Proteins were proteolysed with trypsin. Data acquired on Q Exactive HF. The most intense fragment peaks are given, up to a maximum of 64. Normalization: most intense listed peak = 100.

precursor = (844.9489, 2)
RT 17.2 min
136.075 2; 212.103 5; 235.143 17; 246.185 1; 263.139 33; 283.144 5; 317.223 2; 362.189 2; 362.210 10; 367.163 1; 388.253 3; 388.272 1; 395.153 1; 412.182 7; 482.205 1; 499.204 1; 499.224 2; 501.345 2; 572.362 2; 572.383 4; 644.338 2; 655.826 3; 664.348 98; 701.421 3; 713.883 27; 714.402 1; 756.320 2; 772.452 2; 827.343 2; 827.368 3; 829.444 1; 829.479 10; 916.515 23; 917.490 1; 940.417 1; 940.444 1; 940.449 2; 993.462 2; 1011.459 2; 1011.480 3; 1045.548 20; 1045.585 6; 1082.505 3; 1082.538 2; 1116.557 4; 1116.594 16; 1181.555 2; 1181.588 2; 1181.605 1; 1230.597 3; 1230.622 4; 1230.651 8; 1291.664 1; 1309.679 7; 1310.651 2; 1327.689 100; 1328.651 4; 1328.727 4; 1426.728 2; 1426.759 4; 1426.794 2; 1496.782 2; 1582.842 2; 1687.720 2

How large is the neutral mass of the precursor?
1687.883 Da. Working: subtract the proton mass 1.00728 from the m/z, then multiply by 2.

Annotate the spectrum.
246.185: y2, 317.223: y3, 388.253: y4, 501.345: y5, 572.383: y6, 701.421: y7, 772.452: y8, 829.479: y9, 916.515: y10, 1045.548: y11, 1116.594: y12, 1230.622: y13, 1327.689: y14, 664.348: y14++, 1426.759: y15, 713.883: y15++, 263.139: b2, 362.210: b3, 644.338: b6, 1309.679: y14-H2O, 1310.651: y14-NH3, 655.826: y14-NH3++, 235.143: a2, 212.103: int(PN), 412.182: int(PNAE), 136.075: immonium Y

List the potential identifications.
- YVVPNAESGAEALAAVK (prob. 99%)

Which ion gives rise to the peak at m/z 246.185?
The peak at m/z 246.185 is y2: the last 2 residues (VK), charge 1+.